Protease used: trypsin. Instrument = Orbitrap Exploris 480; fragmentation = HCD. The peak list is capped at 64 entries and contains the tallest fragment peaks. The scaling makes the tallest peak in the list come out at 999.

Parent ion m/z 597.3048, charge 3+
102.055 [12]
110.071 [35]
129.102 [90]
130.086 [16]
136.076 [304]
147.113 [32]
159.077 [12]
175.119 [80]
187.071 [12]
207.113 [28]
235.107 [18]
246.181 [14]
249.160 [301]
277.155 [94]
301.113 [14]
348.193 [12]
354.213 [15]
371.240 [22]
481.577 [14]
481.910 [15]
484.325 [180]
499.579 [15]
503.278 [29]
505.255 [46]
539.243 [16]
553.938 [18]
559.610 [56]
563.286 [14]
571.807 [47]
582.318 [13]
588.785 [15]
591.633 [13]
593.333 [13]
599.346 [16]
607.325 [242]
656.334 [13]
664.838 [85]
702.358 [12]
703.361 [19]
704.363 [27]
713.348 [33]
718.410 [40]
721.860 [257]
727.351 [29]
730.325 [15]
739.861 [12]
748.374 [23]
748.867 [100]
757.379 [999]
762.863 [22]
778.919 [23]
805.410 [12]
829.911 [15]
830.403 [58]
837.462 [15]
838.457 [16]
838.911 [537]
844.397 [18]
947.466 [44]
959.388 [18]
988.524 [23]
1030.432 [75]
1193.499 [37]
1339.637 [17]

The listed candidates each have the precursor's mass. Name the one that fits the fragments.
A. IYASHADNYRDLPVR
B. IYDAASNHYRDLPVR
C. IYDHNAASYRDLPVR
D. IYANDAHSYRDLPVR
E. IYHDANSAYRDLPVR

Answer: D
Matches among the b and y ions: 9 for A, 7 for B, 8 for C, 13 for D and 7 for E.

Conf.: 0.99
Labelled peaks: 110.071 imm. H | 136.076 imm. Y | 159.077 internal DA-CO | 175.119 y1 | 187.071 internal DA | 207.113 internal YA-CO | 235.107 internal YA | 249.160 a2 | 277.155 b2 | 301.113 internal AND | 348.193 b3 | 354.213 y3-NH3 | 371.240 y3 | 481.577 y12 3+ | 481.910 y12 3+ isotope | 484.325 y4 | 503.278 y8 2+ | 505.255 y13 3+ | 559.610 y14 3+ | 571.807 y9 2+ | 591.633 p-NH3 3+ | 599.346 y5 | 607.325 y10 2+ | 664.838 y11 2+ | 713.348 y12-NH3 2+ | 721.860 y12 2+ | 748.374 y13-H2O 2+ | 748.867 y13-NH3 2+ | 757.379 y13 2+ | 829.911 y14-H2O 2+ | 830.403 y14-NH3 2+ | 838.911 y14 2+ | 988.524 y8-NH3